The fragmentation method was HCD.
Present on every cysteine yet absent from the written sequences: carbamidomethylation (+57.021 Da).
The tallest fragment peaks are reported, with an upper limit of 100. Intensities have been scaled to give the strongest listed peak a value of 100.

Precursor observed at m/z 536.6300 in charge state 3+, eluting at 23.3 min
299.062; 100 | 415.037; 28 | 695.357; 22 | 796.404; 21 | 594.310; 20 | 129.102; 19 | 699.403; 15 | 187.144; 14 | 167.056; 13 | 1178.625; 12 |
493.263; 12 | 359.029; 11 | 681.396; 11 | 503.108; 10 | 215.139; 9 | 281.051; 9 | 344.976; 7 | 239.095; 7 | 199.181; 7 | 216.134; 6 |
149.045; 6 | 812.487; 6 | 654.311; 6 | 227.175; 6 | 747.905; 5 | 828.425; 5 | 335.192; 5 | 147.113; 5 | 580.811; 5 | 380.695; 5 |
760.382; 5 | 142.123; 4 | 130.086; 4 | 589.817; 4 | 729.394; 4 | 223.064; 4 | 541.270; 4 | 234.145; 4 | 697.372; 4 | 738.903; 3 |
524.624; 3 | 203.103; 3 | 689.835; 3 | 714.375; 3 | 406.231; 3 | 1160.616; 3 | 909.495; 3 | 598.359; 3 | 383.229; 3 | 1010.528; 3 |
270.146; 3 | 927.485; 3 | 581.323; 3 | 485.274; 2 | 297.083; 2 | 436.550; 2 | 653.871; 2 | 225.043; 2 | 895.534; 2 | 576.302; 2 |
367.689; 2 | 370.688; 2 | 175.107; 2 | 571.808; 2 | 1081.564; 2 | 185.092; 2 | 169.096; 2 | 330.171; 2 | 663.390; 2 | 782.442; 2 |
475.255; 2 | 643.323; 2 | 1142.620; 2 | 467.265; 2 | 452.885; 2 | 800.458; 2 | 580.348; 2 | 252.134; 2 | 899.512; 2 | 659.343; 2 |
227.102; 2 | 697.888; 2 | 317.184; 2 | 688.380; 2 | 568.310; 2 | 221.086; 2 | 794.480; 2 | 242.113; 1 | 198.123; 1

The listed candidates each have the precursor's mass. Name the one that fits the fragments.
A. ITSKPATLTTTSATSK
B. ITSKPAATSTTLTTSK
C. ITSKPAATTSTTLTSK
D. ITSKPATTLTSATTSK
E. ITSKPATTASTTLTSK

Choose A, ITSKPATLTTTSATSK. b and y ions with a match: 19 for A, 12 for B, 14 for C, 17 for D and 17 for E.

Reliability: probable
Labelled peaks:
mz,ion
695.357,y7
796.404,y8
594.310,y6
129.102,y1-H2O
699.403,b7
187.144,a2
1178.625,y12
493.263,y5
681.396,b7-H2O
215.139,b2
216.134,y2-H2O
812.487,b8
747.905,y15^2
335.192,y3
147.113,y1
580.811,y12-H2O^2
130.086,y1-NH3
589.817,y12^2
234.145,y2
738.903,y15-H2O^2
203.103,internal-TT
406.231,y4
1160.616,y12-H2O
909.495,y9
598.359,b6
383.229,internal-PATL
1010.528,y10
270.146,internal-PAT
653.871,y13^2
576.302,y6-H2O
175.107,internal-TT-CO
1081.564,y11
185.092,internal-TT-H2O
169.096,internal-PA
475.255,y5-H2O
580.348,b6-H2O
252.134,internal-PAT-H2O
317.184,y3-H2O
688.380,y14-H2O^2
794.480,b8-H2O